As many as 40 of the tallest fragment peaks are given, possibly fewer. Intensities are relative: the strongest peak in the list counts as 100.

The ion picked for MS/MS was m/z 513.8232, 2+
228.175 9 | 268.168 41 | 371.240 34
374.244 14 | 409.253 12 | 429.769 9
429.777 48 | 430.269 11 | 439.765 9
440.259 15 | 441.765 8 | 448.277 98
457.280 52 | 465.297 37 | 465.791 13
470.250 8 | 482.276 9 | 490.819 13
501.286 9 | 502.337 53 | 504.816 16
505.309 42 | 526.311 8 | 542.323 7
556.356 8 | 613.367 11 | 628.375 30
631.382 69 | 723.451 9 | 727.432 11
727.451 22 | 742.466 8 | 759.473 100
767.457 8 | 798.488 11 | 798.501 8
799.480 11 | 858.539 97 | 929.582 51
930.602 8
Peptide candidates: {"PAVKEKGGKL": 0.99}
Modified residues: none
Molecular formula: C46H83N13O13
Mass error: +8.3 ppm
Cleavages seen: 8 of 9
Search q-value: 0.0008
Observed mass: 1025.632 Da
Fragment matches: y7 at 759.473 | b9++ at 448.277 | y8 at 858.539 | y6 at 631.382 | y5 at 502.337 | y9 at 929.582 | y8++ at 429.777 | precursor-NH3++ at 505.309 | b3 at 268.168 | y9++ at 465.297 | y7-H2O++ at 371.240 | precursor-H2O++ at 504.816 | y4 at 374.244 | y6-H2O at 613.367 | b9-NH3++ at 439.765 | b8 at 767.457

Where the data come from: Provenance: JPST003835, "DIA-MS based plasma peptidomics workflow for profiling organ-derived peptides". organism=Mus musculus. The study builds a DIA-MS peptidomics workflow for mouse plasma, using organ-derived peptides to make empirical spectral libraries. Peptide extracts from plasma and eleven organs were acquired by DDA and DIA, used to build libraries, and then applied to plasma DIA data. Recorded for this sample: material: liver; extract: endogenous peptide extract. The spectra come from peptides that were not subjected to protease digestion. Acquired on timsTOF HT.